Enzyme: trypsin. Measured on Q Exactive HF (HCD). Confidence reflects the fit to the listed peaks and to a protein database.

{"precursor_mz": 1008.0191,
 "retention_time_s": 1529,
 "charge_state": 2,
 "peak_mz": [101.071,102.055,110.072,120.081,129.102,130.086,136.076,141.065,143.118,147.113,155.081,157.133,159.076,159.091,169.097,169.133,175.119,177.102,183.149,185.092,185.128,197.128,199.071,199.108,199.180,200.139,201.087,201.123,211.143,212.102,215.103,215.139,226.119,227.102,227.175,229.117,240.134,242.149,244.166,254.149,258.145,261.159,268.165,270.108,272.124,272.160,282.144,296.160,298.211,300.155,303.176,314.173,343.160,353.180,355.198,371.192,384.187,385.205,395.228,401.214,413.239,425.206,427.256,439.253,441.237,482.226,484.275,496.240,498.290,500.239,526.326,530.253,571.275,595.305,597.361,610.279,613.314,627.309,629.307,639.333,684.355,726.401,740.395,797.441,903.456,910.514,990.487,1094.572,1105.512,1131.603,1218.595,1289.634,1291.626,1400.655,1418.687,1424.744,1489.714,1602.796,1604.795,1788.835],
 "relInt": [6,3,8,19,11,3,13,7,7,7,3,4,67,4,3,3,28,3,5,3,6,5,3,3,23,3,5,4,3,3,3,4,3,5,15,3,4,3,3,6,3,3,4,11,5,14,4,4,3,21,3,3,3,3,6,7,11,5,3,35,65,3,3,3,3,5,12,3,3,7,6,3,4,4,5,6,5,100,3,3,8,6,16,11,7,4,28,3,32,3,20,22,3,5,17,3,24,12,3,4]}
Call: IIE(cam)LAEALDSYIPEPER
ID confidence: 0.75
Other contenders: (cam)-IIELAEALDSYIPEPER - 0.15
Peak identities (top candidate):
y1	175.119
y3	401.214
y4	530.253
y5	627.309
y6	740.395
y7	903.456
y8	990.487
y9	1105.512
y10	1218.595
y11	1289.634
y12	1418.687
y13	1489.714
y14	1602.796
b2	227.175
b3	413.239
b4	526.326
b5	597.361
b6	726.401
b7	797.441
y3-NH3	384.187
y5-NH3	610.279
y12-H2O	1400.655
b3-H2O	395.228
b10-H2O	1094.572
a2	199.180
internal LA-CO	157.133
internal IP-CO	183.149
internal LA	185.128
internal PE-CO	199.108
internal AE	201.087
internal LD-CO	201.123
internal IP	211.143
internal PE	227.102
internal LD	229.117
internal AEA	272.124
internal IE(cam)-CO	272.160
internal IE(cam)-H2O	282.144
internal LAE-H2O	296.160
internal IE(cam)	300.155
internal LAE	314.173
internal E(cam)LA-H2O	353.180
internal E(cam)LA	371.192
internal LAEA	385.205
internal IE(cam)LA	484.275
imm E	102.055
imm Y	136.076